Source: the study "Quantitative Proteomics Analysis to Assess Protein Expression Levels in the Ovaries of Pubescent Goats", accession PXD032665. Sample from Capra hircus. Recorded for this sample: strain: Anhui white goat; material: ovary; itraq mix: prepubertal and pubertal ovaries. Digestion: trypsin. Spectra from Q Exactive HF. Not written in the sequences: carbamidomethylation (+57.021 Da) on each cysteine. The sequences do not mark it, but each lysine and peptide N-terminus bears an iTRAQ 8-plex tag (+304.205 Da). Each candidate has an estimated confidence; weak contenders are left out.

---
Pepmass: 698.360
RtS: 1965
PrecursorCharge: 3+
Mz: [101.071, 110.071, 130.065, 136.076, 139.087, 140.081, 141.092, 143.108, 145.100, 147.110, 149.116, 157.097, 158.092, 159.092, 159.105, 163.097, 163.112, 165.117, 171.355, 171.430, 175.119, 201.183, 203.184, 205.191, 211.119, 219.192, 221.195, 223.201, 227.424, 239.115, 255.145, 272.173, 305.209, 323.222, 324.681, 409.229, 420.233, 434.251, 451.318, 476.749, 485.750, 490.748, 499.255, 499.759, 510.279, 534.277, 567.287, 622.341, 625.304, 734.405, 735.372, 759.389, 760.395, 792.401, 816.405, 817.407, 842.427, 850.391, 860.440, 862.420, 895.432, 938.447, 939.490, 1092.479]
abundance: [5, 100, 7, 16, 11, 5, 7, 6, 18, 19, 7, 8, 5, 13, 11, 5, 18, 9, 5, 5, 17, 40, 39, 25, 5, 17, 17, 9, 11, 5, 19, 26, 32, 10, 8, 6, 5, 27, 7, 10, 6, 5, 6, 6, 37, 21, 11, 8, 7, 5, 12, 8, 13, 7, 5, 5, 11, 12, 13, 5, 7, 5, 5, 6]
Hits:
1. EWDDWKDTHPR (0.99)
Modified residues: only the fixed ones | Elemental formula: C80[13C]14H137N25[15N]2O27 | Calculated mass: 2092.0588 Da | Matched intensity: 35% | Observed mass: 2092.058 Da | Order not shown by the fragments: W2-D3, W5-K6
Fragment matches: y1 = 175.119, y2 = 272.173, y3 = 409.229, y4 = 510.279, y5 = 625.304, y7++ = 622.341, b1 = 434.251, b3 = 735.372, b4 = 850.391, b7++ = 792.401, y1-NH3 = 158.092, y2-NH3 = 255.145, imm(H) = 110.071, imm(W) = 159.092